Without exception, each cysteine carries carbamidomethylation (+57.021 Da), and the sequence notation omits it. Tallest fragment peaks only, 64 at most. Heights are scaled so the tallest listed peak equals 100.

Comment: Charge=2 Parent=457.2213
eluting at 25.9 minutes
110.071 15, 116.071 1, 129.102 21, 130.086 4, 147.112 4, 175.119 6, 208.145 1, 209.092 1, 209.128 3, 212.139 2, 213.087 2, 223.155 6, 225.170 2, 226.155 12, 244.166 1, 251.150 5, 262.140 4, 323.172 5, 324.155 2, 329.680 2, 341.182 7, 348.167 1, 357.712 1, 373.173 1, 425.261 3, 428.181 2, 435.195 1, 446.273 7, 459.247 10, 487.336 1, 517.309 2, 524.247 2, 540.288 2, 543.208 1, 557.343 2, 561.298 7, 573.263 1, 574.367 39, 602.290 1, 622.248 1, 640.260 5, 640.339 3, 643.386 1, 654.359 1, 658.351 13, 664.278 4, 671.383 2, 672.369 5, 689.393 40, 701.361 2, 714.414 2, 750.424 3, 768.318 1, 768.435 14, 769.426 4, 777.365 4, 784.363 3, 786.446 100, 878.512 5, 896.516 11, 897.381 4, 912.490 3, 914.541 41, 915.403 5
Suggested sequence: HLDSAQDK
Confidence: 70%
Neutral mass: 912.428 Da
Peak labels: 110.071 = immonium H, 129.102 = y1-H2O, 130.086 = y1-NH3, 147.112 = y1, 223.155 = a2, 251.150 = b2, 262.140 = y2, 348.167 = b3-H2O, 373.173 = y3-NH3, 435.195 = b4-H2O, 524.247 = b5

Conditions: Digestion: trypsin. Mass spectrometer used: Orbitrap Exploris 480.